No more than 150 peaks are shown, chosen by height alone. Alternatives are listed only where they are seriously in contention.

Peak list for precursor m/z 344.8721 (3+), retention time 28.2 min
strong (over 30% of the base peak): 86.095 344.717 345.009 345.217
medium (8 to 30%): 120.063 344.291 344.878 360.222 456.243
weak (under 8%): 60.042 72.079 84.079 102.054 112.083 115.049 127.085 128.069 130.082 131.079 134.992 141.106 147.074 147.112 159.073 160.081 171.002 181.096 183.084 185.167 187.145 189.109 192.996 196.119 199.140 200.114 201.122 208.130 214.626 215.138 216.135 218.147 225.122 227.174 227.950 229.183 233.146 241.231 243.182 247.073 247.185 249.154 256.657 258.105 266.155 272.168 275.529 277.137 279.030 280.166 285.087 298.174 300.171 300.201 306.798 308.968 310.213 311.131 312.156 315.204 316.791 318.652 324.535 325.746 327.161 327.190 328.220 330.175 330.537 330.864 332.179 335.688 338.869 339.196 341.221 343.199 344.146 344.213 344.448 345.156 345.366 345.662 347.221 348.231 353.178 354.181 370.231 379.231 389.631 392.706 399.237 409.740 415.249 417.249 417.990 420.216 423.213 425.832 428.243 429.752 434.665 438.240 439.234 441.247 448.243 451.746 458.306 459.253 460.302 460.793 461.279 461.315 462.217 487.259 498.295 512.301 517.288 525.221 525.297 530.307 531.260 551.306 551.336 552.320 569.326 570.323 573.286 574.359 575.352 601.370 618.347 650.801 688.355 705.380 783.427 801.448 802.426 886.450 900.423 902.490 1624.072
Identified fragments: immonium V = 72.079, immonium L/I = 86.095, y1 = 147.112, a2 = 187.145, b2 = 215.138, b3-H2O = 310.213, b3 = 328.220, precursor-H2O+++ = 338.869, precursor-NH3+++ = 339.196, y3-NH3 = 343.199, y3 = 360.222, y7++ = 409.740, b4 = 415.249, y8-NH3++ = 451.746, int. LSSK(+43.01) = 459.253, y5 = 618.347, y6-NH3 = 688.355, y6 = 705.380, y7-NH3 = 801.448, y8-NH3 = 902.490
Sequences that fit:
  ITLSSK(+43.01)NVK: moderate

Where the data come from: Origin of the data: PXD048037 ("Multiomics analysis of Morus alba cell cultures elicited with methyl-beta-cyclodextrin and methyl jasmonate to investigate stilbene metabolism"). The sample was prepared from Morus alba. Sample conditions: material: suspension culture cells; extract: total protein, phenol extraction, tryptic digest. The proteins had been digested by trypsin. Acquisition: CID on 6550 iFunnel Q-TOF LC/MS.